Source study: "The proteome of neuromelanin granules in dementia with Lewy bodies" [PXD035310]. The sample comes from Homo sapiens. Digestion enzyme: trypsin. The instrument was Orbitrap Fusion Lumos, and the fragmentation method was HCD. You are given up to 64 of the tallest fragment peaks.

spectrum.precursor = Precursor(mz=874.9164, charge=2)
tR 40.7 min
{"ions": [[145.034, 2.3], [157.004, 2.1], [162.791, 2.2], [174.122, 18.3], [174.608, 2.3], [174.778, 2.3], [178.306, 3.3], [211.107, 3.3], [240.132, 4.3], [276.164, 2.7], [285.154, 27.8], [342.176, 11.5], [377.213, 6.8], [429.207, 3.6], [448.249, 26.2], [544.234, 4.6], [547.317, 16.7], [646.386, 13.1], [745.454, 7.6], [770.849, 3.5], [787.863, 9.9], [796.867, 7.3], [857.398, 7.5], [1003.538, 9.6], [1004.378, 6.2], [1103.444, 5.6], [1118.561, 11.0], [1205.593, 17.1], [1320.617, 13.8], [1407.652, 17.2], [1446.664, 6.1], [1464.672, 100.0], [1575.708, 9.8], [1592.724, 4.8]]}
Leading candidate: (cam)-VQGSDSDEEVVVATTR 50%
Measured neutral mass: 1747.818 Da
Peaks accounted for: 276.164 is y2, 285.154 is b2, 342.176 is b3, 377.213 is y3, 429.207 is b4, 448.249 is y4, 544.234 is b5, 547.317 is y5, 646.386 is y6, 745.454 is y7, 787.863 is y15-H2O++, 796.867 is y15++, 1003.538 is y9, 1004.378 is b9, 1103.444 is b10, 1118.561 is y10, 1205.593 is y11, 1320.617 is y12, 1407.652 is y13, 1446.664 is y14-H2O, 1464.672 is y14, 1575.708 is y15-NH3, 1592.724 is y15